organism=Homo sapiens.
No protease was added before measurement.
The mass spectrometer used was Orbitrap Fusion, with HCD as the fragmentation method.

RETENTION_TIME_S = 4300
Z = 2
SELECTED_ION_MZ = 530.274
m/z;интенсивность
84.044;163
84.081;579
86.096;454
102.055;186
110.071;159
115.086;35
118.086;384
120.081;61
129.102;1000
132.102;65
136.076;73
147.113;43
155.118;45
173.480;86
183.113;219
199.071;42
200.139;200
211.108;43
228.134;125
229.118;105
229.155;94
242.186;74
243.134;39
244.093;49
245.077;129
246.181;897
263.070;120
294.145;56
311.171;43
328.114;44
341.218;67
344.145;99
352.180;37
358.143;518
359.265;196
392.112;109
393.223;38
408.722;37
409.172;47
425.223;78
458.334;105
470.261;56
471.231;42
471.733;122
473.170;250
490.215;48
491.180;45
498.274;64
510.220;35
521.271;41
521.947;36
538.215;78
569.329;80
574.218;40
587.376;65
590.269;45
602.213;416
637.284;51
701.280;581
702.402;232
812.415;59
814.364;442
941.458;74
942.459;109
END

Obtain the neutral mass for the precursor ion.
The neutral mass is 1058.533 Da, from (m/z − 1.00728) × 2.

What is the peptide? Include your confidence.
[-17.0265]-QVM[+15.9949]DEVIKV (prob. 99%)

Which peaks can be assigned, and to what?
84.044 a(1); 84.081 imm. K-NH3; 86.096 imm. L/I; 102.055 imm. E; 118.086 y(1); 183.113 a(2); 211.108 b(2); 229.118 internal-EV; 229.155 y(2)-NH3; 242.186 internal-IK; 245.077 internal-DE; 246.181 y(2); 263.070 internal-M[+15.9949]D; 294.145 b(3)-CH4SO; 344.145 internal-DEV; 358.143 b(3); 359.265 y(3); 392.112 internal-M[+15.9949]DE; 393.223 y(7)-CH4SO++; 409.172 b(4)-CH4SO; 425.223 y(7)++; 458.334 y(4); 471.733 b(8)++; 473.170 b(4); 491.180 internal-VM[+15.9949]DE; 498.274 parent-CH4SO++; 521.271 parent-H2O++; 538.215 b(5)-CH4SO; 574.218 a(5); 587.376 y(5); 602.213 b(5); 637.284 b(6)-CH4SO; 701.280 b(6); 702.402 y(6); 814.364 b(7); 942.459 b(8)
Looks chimeric with: NLIEVNEEV (2+), giving 228.134 b(2); 341.218 b(3); 470.261 b(4); 490.215 y(4); 569.329 b(5); 812.415 b(7); 941.458 b(8)